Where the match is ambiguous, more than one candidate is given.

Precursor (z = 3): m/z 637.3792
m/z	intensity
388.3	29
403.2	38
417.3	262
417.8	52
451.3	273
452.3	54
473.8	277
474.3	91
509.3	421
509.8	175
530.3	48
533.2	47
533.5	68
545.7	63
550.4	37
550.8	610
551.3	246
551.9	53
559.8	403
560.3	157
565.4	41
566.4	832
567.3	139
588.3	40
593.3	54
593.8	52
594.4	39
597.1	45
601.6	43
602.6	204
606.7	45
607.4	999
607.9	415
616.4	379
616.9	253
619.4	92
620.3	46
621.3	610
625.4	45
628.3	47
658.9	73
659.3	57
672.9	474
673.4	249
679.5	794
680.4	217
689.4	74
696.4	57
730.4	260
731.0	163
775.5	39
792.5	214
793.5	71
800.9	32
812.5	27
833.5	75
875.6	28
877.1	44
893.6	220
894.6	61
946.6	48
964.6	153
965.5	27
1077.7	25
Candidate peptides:
1. [TMTpro]-VEYHLATLIDK[TMTpro] (confidence 99%)
PTMs: a TMTpro tag on the N-terminus and a TMTpro tag on K11; Chemical formula: C76[13C]14H146N16[15N]4O24; Precursor error: -0.6 ppm; Backbone bonds with an ion: 9 of 10; Taxon: Streptomyces formicae; Residues whose order the peaks leave open: V1-E2
Fragment assignments: y2 566.4, y3 679.5, b7-H2O^2+ 550.8, b9^2+ 672.9, b6^2+ 509.3, y8^2+ 607.9, b7^2+ 559.8, b8^2+ 616.4, b5^2+ 473.8, y1 451.3, b4^2+ 417.3, b10^2+ 730.4, y5 893.6, y3 M+1 680.4, y4 792.5, y6 964.6, y2 M+1 567.3, b4 833.5, y9^2+ 689.4, y4 M+1 793.5, b2 533.5, y5 M+1 894.6, b3 696.4, y1 M+1 452.3, b5 946.6, y4-NH3 775.5, y6 M+1 965.5, y7 1077.7

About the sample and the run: Sampled organism(s): Streptomyces formicae. Recorded for this sample: material: whole-cell biomass; medium: SFM agar; time: 5 days growth. Protease used: trypsin. Instrument: Orbitrap Eclipse; fragmentation: CID. The fragment scans are low resolution (about ±0.5 m/z).